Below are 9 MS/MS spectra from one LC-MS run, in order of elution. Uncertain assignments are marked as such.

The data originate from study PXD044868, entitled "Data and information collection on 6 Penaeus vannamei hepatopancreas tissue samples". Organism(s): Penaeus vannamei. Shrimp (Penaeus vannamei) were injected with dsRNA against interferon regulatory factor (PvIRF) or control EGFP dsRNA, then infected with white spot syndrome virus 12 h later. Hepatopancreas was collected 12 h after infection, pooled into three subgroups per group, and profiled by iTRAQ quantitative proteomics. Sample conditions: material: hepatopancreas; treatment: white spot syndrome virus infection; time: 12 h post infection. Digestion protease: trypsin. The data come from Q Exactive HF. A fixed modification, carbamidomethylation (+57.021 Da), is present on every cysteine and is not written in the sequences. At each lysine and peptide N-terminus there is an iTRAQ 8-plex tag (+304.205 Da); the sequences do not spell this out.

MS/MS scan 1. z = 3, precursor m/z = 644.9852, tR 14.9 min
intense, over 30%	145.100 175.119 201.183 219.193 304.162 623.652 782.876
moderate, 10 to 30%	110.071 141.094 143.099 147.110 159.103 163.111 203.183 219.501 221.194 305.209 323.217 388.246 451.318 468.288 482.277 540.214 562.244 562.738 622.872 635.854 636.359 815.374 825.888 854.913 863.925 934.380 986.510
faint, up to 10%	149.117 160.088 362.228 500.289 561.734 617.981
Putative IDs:
* M[Oxidation]KDEQDEEER, 0.90
Chemical formula: C64[13C]14H129N21[15N]2O31S; Share of listed intensity explained: 27%; Bonds covered: 4 of 9
Interpreted peaks: 175.119: y1, 304.162: y2, 500.289: b3++, 562.244: y4, 623.652: precursor-CH4SO+++, 934.380: y7

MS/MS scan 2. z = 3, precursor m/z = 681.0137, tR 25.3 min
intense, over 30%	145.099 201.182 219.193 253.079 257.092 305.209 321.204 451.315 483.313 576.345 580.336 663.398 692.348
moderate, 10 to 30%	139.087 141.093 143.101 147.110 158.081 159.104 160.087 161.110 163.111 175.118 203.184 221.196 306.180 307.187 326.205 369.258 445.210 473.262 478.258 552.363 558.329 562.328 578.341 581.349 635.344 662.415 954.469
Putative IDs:
* DGSAGPIGQPGPTGPSGER, 0.60
Interpreted peaks: 175.118: y1, 692.348: b5, 954.469: y10

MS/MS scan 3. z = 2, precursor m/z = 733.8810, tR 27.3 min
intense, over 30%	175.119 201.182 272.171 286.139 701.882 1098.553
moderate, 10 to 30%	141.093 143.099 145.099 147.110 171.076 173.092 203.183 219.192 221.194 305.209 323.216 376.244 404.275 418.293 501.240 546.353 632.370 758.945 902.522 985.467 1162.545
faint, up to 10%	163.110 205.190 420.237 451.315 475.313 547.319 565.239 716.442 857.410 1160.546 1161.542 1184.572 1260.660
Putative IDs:
* LQLQDQM[Oxidation]DR, 0.90
Chemical formula: C53[13C]7H103N18[15N]O21S; Share of listed intensity explained: 27%; Bonds covered: 4 of 8
Interpreted peaks: 175.119: y1, 418.293: b1, 501.240: y4-CH4SO, 546.353: b2, 565.239: y4, 701.882: precursor-CH4SO++, 857.410: y7-CH4SO, 902.522: b5, 985.467: y8-CH4SO

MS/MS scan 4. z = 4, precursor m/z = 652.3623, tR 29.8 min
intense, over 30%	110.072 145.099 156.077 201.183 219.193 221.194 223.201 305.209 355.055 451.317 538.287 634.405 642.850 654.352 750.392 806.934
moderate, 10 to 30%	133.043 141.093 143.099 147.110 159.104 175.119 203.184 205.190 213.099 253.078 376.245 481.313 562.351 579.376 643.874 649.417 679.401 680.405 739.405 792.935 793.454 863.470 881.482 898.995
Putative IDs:
* STEDDKTNLIAACQK, 0.99
Chemical formula: C89[13C]21H188N29[15N]3O37S; Share of listed intensity explained: 31%; Bonds covered: 8 of 14; From protein: Putative glutamyl-tRNA synthetase, cytoplasmic (C7M84_020511, A0A3R7P5C3)
Interpreted peaks: 133.043: immonium C(cam), 451.317: y1, 562.351: y2-NH3, 579.376: y2, 642.850: b6++, 739.405: y3, 750.392: b8++, 806.934: b9++, 863.470: b10++, 881.482: y5, 898.995: b11++

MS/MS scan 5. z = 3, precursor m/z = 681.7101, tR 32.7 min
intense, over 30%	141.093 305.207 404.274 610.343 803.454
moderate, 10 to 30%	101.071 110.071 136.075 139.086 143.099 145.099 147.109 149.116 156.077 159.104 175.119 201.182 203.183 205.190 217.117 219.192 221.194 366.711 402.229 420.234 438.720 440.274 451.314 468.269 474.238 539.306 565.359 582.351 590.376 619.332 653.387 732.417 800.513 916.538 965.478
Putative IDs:
* DSNTATALEVTAGGK, 0.90
Chemical formula: C72[13C]14H147N23[15N]2O31; Share of listed intensity explained: 13%; Bonds covered: 4 of 14; From protein: Structural maintenance of chromosomes protein 2 (C7M84_017077, A0A3R7LUT7)
Interpreted peaks: 420.234: b1, 451.314: y1, 565.359: y3, 803.454: y14-H2O++, 965.478: b7

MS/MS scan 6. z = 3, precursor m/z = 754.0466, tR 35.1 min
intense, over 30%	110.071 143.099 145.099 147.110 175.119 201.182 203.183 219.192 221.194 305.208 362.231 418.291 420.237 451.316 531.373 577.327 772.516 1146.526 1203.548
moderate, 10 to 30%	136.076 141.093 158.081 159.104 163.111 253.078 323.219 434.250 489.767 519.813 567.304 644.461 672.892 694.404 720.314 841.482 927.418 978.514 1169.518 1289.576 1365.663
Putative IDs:
* DFCAEQNIHFDQK, 0.99
Chemical formula: C85[13C]14H150N26[15N]2O30S; Share of listed intensity explained: 23%; Bonds covered: 8 of 12; From protein: Peptidase S54 rhomboid domain-containing protein (C7M84_001003, A0A3R7QVY3)
Interpreted peaks: 110.071: immonium H, 420.237: b1, 451.316: y1, 489.767: y5++, 567.304: b2, 694.404: y3, 841.482: y4, 927.418: b5, 978.514: y5, 1169.518: b7

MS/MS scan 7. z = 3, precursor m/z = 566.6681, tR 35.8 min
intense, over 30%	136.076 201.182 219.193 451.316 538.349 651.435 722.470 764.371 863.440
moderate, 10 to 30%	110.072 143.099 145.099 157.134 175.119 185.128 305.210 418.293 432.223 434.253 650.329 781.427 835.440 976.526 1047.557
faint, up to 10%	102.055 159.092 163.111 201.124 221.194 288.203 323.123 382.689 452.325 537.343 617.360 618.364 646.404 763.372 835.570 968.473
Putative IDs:
* ETDNVLAISK, 0.99
Chemical formula: C60[13C]14H128N18[15N]2O24; Share of listed intensity explained: 60%; Bonds covered: 8 of 9
Interpreted peaks: 102.055: immonium E, 157.134: int LA-CO, 185.128: int LA, 201.124: int IS, 305.210: whole tag, 434.253: b1, 451.316: y1, 538.349: y2, 650.329: b3, 651.435: y3, 722.470: y4, 764.371: b4, 835.440: a5, 863.440: b5, 976.526: b6, 1047.557: b7

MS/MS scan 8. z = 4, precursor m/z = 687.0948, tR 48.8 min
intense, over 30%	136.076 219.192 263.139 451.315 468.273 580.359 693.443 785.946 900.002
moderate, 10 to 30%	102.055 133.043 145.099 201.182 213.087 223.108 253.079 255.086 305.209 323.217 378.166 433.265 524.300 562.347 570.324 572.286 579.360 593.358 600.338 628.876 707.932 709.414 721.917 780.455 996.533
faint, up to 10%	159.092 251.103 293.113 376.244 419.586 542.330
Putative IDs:
* YIQATDM[Oxidation]AEASYECVLEK, 0.90
Chemical formula: C105[13C]14H189N27[15N]2O40S2; Share of listed intensity explained: 42%; Bonds covered: 7 of 17; From protein: Cofilin/actin-depolymerizing factor (C7M84_014722, A0A3R7Q305)
Interpreted peaks: 102.055: immonium E, 133.043: immonium C(cam), 136.076: immonium Y, 305.209: whole tag, 451.315: y1, 468.273: b1, 562.347: y2-H2O, 580.359: y2, 693.443: y3, 709.414: b3, 780.455: b4, 996.533: b6

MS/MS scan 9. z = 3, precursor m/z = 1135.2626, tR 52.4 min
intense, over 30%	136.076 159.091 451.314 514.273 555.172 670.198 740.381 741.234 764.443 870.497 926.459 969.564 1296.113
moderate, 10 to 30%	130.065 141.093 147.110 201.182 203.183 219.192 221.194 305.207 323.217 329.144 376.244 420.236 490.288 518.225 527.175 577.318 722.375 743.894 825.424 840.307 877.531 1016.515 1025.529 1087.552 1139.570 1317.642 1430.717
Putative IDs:
* DVLTHVPEYQYLADSTGGLYIPSEK, 0.90
Chemical formula: C141[13C]14H239N35[15N]2O48; Share of listed intensity explained: 33%; Bonds covered: 8 of 24; From protein: Fibronectin type-III domain-containing protein (C7M84_005575, A0A3R7SUM1)
Interpreted peaks: 136.076: immonium Y, 420.236: b1, 451.314: y1, 518.225: int PEYQ, 743.894: b10++, 764.443: y4, 825.424: b11++, 870.497: b5, 877.531: y5, 969.564: b6